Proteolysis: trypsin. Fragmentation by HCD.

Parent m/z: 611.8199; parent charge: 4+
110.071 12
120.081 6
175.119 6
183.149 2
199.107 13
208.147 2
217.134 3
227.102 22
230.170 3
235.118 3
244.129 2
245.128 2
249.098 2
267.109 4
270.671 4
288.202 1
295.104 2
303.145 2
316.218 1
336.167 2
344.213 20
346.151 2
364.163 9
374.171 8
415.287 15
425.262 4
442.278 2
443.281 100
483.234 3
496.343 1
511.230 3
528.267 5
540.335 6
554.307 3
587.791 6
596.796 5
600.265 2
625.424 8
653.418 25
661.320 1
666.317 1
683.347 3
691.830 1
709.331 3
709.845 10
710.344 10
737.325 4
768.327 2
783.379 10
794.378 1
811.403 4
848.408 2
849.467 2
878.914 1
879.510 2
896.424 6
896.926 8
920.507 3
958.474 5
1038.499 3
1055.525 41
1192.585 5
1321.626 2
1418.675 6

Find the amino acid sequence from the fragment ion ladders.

Converting the precursor at m/z 611.8199 (4+) to neutral mass gives 2443.250 Da.

The y ions, taken from the C-terminus, build up from water plus a proton (19.018):
y1 175.119: +156.101 = R
y2 288.202: +113.083 = L/I
y3 425.262: +137.060 = H
y4 554.307: +129.045 = E
y5 683.347: +129.040 = E
y6 811.403: +128.056 = Q
y7 958.474: +147.071 = F
y8 1055.525: +97.051 = P
y9 1192.585: +137.060 = H
y10 1321.626: +129.041 = E
y11 1418.675: +97.049 = P
Interval from the last y ion to the full peptide (MH+): 1025.58 = residues not identified by this step

b ions: N-terminus first, starting mass one proton (1.007):
b1 344.213: +343.206 = N with the terminal +229.16
b2 443.281: +99.068 = V
b3 540.335: +97.054 = P
b4 653.418: +113.083 = L/I
b6 879.510: +226.092 = a gap (could be E + P, in either order)

The complement of y 1418.675 lies 147.08 from b 879.510: F

These steps get as far as [TMT6plex]-NVPL(226.092 Da)FPEHPFQEEHLR, leaving the gaps open. Each L may be isoleucine.

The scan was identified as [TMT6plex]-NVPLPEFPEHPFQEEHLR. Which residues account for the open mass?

Gap 226.092 -> PE (226.095)
Whole peptide: calculated 2443.249 Da, measured 2443.250.

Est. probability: 99%
Ion assignments: imm. H (110.071) | imm. F (120.081) | y1 (175.119) | int. PE-CO (199.107) | int. FP-CO (217.134) | int. PE (227.102) | intact tag (230.170) | int. HP (235.118) | int. FP (245.128) | int. EH-H2O (249.098) | int. EH (267.109) | y2 (288.202) | a1 (316.218) | b1 (344.213) | int. PEH-H2O (346.151) | int. PEH (364.163) | int. PEF (374.171) | a2 (415.287) | y3 (425.262) | b2 (443.281) | int. FPEH (511.230) | y8^2 (528.267) | b3 (540.335) | y4 (554.307) | y9-H2O^2 (587.791) | y9^2 (596.796) | int. PEFPE (600.265) | a4 (625.424) | b4 (653.418) | y10^2 (661.320) | y5-NH3 (666.317) | y5 (683.347) | y11^2 (709.845) | y11^2 M+1 (710.344) | int. PEFPEH (737.325) | int. PFQEEH (768.327) | y12^2 (783.379) | y6-NH3 (794.378) | y6 (811.403) | b6 (879.510) | y14^2 (896.424) | y14^2 M+1 (896.926) | y7 (958.474) | y8-NH3 (1038.499) | y8 (1055.525) | y9 (1192.585) | y10 (1321.626) | y11 (1418.675)